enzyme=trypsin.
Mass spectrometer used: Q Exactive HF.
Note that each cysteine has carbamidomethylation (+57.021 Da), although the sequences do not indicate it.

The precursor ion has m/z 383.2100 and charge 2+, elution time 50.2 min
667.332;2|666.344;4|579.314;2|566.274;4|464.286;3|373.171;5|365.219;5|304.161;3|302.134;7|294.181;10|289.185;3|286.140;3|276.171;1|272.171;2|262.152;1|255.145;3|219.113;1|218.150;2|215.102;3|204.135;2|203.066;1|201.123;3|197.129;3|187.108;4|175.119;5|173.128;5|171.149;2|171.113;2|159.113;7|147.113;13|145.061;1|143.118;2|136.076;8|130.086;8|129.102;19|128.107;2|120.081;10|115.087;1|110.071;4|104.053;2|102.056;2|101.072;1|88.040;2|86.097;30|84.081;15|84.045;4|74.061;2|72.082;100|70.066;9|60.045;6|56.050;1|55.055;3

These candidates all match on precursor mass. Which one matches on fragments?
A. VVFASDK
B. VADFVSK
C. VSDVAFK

Choice C (VSDVAFK). In terms of matched b and y ions, the counts are 2 for A, 4 for B and 8 for C.

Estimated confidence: confident
Peak annotations:
imm. V	72.082
y1-H2O	129.102
imm. K-NH3	84.081
y1	147.113
imm. F	120.081
y2	294.181
y1-NH3	130.086
a2	159.113
b3	302.134
imm. S	60.045
y3	365.219
SDVA internal	373.171
y6	666.344
b2	187.108
y4	464.286
DVA internal	286.140
DV internal	215.102
VA-CO internal	143.118
y5	579.314
imm. D	88.040
VA internal	171.113
AF internal	219.113
y2-H2O	276.171
SD internal	203.066